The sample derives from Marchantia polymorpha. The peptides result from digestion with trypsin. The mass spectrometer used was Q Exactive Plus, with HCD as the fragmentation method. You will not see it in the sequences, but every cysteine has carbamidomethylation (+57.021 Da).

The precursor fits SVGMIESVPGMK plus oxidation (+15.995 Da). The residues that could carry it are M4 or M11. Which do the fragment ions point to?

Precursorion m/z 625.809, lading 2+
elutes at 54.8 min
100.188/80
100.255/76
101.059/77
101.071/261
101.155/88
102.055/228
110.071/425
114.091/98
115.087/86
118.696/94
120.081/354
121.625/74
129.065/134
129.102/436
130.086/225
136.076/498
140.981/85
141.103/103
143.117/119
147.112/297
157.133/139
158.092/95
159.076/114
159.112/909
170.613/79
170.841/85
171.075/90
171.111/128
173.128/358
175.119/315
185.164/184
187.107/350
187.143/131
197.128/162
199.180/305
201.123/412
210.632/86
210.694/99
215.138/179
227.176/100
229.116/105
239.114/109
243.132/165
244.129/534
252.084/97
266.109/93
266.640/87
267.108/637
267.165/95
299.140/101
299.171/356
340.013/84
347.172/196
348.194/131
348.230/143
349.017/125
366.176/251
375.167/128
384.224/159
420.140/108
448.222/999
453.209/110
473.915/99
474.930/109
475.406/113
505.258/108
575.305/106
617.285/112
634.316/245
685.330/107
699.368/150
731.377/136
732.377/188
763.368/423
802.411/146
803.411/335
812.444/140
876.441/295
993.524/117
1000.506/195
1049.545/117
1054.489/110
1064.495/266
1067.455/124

Modification site M11, peptide SVGMIESVPGM(+15.99)K. The ion evidence from y4 at 448.222, y7 at 763.368 and b8 at 803.411 matches a modified M11 and not a modification on M4.

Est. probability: 0.99
Annotated peaks: 448.222 -> y4, 159.112 -> a2, 244.129 -> b3, 129.102 -> y1-H2O, 763.368 -> y7, 187.107 -> b2, 803.411 -> b8, 147.112 -> y1, 876.441 -> y8, 1064.495 -> y10, 634.316 -> y6, 102.055 -> E immonium, 130.086 -> y1-NH3, 347.172 -> a4, 1000.506 -> y10-CH4SO, 384.224 -> y4-CH4SO, 699.368 -> y7-CH4SO, 812.444 -> y8-CH4SO, 375.167 -> b4, 617.285 -> b6